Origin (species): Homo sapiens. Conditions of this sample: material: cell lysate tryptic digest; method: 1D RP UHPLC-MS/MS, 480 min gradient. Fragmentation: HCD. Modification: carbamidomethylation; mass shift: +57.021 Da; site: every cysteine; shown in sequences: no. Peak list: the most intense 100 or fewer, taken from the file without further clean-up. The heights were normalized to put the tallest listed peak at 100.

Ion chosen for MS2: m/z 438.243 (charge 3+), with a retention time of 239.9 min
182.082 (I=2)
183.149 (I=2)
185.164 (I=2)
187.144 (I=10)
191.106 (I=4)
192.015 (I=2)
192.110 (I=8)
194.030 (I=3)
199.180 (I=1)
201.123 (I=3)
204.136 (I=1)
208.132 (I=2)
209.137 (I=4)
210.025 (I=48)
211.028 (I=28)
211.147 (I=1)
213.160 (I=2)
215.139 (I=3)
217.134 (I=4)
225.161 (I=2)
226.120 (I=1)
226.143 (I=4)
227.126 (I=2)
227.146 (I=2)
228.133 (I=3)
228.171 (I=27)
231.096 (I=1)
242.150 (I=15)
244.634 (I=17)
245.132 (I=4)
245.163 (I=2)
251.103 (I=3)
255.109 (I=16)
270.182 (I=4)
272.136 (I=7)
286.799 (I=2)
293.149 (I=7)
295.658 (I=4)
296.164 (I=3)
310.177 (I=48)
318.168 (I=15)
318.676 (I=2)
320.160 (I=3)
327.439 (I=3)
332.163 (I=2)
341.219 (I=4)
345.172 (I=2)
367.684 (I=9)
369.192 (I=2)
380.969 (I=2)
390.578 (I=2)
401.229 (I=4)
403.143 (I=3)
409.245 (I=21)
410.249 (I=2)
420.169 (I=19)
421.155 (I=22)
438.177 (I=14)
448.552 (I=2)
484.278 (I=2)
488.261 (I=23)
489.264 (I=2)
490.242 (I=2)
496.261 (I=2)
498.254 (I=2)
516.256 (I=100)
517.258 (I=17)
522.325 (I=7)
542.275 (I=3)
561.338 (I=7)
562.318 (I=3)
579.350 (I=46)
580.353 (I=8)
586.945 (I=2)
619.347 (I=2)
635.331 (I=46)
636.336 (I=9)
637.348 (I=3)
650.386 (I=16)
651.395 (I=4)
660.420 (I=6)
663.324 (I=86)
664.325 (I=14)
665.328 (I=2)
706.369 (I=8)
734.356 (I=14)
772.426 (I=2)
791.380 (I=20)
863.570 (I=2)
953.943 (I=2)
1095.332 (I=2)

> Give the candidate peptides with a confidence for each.
DRPFFAGLVKY (prob. 99%)

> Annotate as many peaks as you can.
516.26 -> b4, 663.32 -> b5, 310.18 -> y2, 635.33 -> a5, 579.35 -> y5, 228.17 -> internal VK, 488.26 -> a4, 409.25 -> y3, 791.38 -> b7, 517.26 -> b4 M+1, 650.39 -> y6, 255.11 -> b2-NH3, 242.15 -> internal AGL, 664.33 -> b5 M+1, 734.36 -> b6, 636.34 -> a5 M+1, 367.68 -> b6++, 706.37 -> a6, 580.35 -> y5 M+1, 272.14 -> b2, 293.15 -> y2-NH3, 522.33 -> y4, 341.22 -> internal AGLV, 270.18 -> internal GLV, 401.23 -> internal RPF, 651.40 -> y6 M+1, 562.32 -> y5-NH3, 665.33 -> b5 M+2, 369.19 -> b3, 489.26 -> a4 M+1, 182.08 -> y1, 410.25 -> y3 M+1, 332.16 -> b5++, 185.16 -> internal LV-CO, 213.16 -> internal LV

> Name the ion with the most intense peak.
The peak at m/z 516.256 is assigned to b4, which represents the first 4 residues (DRPF), charge 1+.